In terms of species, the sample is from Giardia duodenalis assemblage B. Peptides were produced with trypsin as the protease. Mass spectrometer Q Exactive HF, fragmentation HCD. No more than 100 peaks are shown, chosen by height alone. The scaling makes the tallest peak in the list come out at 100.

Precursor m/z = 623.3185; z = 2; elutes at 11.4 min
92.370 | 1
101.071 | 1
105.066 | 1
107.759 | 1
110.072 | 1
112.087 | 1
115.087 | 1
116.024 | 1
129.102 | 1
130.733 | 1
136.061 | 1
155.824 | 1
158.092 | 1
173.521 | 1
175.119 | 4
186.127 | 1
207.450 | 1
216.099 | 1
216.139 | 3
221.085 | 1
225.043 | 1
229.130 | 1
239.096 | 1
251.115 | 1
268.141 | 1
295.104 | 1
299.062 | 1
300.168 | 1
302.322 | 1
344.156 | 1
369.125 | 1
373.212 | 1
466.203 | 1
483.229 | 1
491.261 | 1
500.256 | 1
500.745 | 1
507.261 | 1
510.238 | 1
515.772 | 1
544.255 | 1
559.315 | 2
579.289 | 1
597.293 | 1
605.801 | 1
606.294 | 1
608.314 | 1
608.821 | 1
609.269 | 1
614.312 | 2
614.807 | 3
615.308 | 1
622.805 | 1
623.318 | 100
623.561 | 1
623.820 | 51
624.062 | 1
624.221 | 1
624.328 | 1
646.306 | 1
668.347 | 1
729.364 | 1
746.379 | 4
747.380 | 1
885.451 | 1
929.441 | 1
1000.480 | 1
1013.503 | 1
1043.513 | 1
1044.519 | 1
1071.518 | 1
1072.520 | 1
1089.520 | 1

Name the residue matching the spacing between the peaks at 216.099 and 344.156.
The residue mass of glutamine (Q) is 128.059, which matches the gap of 128.057.

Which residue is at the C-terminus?
Residue: arginine (R).

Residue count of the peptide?
Peptide length = 12 residues.

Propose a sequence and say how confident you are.
* SQQRPASSSAAR [99%]

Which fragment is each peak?
175.119 [y1], 491.261 [y5], 746.379 [y8], 515.772 [y10²⁺], 216.099 [b2], 344.156 [b3], 500.256 [b4], 668.347 [b6], 929.441 [b9], 1000.480 [b10], 500.745 [b10²⁺], 1071.518 [b11], 158.092 [y1-NH3], 229.130 [y2-NH3], 300.168 [y3-NH3], 885.451 [y9-NH3], 1013.503 [y10-NH3], 507.261 [y10-NH3²⁺], 483.229 [b4-NH3], 614.312 [precursor-H2O²⁺], 614.807 [precursor-NH3²⁺], 623.318 [precursor²⁺], 101.071 [Q immonium], 112.087 [R-NH3 immonium], 615.308 [precursor-NH3²⁺ M+1], 623.820 [precursor²⁺ M+1], 747.380 [y8 M+1], 1072.520 [b11 M+1]